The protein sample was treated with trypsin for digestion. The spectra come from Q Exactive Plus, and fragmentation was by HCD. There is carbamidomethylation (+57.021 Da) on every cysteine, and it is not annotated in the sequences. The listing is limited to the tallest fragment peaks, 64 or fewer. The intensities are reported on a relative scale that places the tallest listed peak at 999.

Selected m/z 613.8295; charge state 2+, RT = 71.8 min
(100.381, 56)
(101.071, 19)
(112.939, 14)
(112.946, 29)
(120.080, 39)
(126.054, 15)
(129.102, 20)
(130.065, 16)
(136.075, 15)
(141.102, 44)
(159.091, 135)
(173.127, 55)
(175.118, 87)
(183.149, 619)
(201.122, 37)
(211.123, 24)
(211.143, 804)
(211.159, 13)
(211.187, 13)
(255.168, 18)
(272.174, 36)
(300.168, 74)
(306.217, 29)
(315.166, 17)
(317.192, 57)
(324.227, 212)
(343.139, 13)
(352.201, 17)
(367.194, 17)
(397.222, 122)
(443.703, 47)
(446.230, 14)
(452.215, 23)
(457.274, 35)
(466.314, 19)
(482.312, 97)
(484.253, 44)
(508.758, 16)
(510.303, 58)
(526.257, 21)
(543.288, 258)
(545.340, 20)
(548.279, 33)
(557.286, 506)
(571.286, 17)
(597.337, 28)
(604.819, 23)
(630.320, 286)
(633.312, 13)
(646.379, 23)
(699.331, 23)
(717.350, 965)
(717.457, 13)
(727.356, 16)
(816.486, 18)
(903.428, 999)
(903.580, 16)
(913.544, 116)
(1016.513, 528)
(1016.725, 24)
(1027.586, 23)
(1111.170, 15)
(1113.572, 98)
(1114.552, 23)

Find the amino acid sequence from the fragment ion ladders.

Neutral precursor mass: 1225.644 Da, from m/z 613.8295 at charge 2+.

The y series is read from the C-terminus and starts from water plus a proton (19.018):
y1 175.118: +156.100 = R
y3 317.192: +142.074 = tentatively A + A
y4 446.230: +129.038 = E
y5 543.288: +97.058 = P
y6 630.320: +87.032 = S
y7 717.350: +87.030 = S
y8 903.428: +186.078 = W
y9 1016.513: +113.085 = L/I
y10 1113.572: +97.059 = P
The gap from the last y ion to the whole peptide (MH+) is 113.08, which corresponds to L/I

From a start of one proton (1.007), the b ions read from the N-terminal end:
b2 211.143: +210.136 = tentatively L/I + P, order unknown
b3 324.227: +113.084 = L/I
b4 510.303: +186.076 = W
b5 597.337: +87.034 = S

These steps get as far as LPLWSSPE(142.074 Da)R, leaving the gaps open. L stands for leucine or isoleucine, which have the same mass.

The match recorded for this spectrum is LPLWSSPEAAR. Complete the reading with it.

142.074: AA, 142.074 by calculation
Calculated mass 1225.646 Da; observed 1225.644 Da.

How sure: very strong, 99%
Marked peaks:
y8	903.428
y7	717.350
b2	211.143
a2	183.149
y9	1016.513
y10++	557.286
y6	630.320
y5	543.288
b3	324.227
Imm-W	159.091
int. PLW	397.222
y10	1113.572
a4	482.312
y1	175.118
y3-NH3	300.168
b4	510.303
y3	317.192
y8-NH3++	443.703
int. PLWS	484.253
y10-H2O++	548.279
b3-H2O	306.217
b5	597.337
parent-H2O++	604.819
y8++	452.215
y5-NH3	526.257
int. PLWSS	571.286
y9++	508.758
y4	446.230